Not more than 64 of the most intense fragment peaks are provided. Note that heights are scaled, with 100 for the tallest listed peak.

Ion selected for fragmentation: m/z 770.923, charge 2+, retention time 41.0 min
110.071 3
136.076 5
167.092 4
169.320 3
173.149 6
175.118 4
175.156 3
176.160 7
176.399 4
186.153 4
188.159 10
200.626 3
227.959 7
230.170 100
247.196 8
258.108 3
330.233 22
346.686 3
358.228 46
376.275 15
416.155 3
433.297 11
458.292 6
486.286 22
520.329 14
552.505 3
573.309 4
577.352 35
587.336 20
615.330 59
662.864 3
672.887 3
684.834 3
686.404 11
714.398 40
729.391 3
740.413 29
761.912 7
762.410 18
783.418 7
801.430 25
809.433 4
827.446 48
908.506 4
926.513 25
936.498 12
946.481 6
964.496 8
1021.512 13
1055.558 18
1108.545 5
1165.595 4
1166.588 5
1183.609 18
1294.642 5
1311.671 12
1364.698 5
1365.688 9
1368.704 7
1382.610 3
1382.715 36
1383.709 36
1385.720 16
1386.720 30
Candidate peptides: {"[+229.1629]-QQEVSYGSGK[+229.1629]": "99%"}
Mods: a TMT 6/10/11-plex tag on the N-terminus and a TMT 6/10/11-plex tag on K10
Molecular formula: C61[13C]8H111N15[15N]2O22
Monoisotopic mass: 1539.8299 Da
Share of listed intensity explained: 73%
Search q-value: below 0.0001
Peaks accounted for:
136.076  immonium Y
230.170  intact tag
258.108  internal-QE
330.233  a1
358.228  b1
376.275  y1
433.297  y2
458.292  a2
486.286  b2
520.329  y3
577.352  y4
587.336  a3
615.330  b3
686.404  a4
714.398  b4
740.413  y5
761.912  precursor-H2O++
762.410  precursor-NH3++
783.418  b5-H2O
801.430  b5
809.433  y6-H2O
827.446  y6
908.506  y7-H2O
926.513  y7
936.498  a6
946.481  b6-H2O
964.496  b6
1021.512  b7
1055.558  y8
1108.545  b8
1165.595  y9-H2O
1166.588  y9-NH3
1183.609  y9

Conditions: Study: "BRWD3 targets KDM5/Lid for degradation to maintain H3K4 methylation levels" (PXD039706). The sample was sourced from Drosophila melanogaster. Experimental condition: material: embryos; time: 18-24 h after egg laying; extract: anti-HA immunoprecipitation; mixed conditions: BRWD3-HA IP and Oregon-R control IP, 3 replicates each. The protease here was trypsin. The mass spectrometer used was Orbitrap Fusion, with HCD as the fragmentation method.